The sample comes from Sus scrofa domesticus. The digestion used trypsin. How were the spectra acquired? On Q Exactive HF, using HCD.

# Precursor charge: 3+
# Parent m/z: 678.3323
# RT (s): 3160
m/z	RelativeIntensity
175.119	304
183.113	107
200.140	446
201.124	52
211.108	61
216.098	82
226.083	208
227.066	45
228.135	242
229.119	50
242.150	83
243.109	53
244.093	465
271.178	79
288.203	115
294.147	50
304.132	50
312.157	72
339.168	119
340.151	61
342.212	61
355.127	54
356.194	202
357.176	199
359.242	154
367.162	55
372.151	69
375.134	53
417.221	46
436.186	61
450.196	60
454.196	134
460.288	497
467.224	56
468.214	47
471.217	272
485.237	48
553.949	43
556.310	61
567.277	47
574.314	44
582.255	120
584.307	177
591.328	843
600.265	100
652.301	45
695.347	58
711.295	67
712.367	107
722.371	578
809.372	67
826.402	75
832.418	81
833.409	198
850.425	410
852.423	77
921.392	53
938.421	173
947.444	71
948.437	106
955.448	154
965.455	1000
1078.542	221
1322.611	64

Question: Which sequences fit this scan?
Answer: NLQDLQNEIDQMMTALR - very high

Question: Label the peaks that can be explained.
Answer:
175.12  y1
288.20  y2
359.24  y3
460.29  y4
591.33  y5
722.37  y6
850.43  y7
965.46  y8
1078.54  y9
228.14  b2
356.19  b3
471.22  b4
584.31  b5
712.37  b6
826.40  b7
955.45  b8
271.18  y2-NH3
342.21  y3-NH3
832.42  y7-H2O
833.41  y7-NH3
947.44  y8-H2O
948.44  y8-NH3
211.11  b2-NH3
339.17  b3-NH3
454.20  b4-NH3
567.28  b5-NH3
809.37  b7-NH3
938.42  b8-NH3
200.14  a2
556.31  a5
201.12  internal-DL-CO
216.10  internal-QD-CO
229.12  internal-DL
242.15  internal-LQ
243.11  internal-QN
244.09  internal-QD
304.13  internal-MTA
357.18  internal-LQD
372.15  internal-QNE
375.13  internal-DQM
485.24  internal-QDLQ

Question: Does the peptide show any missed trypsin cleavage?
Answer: Missed cleavages: none.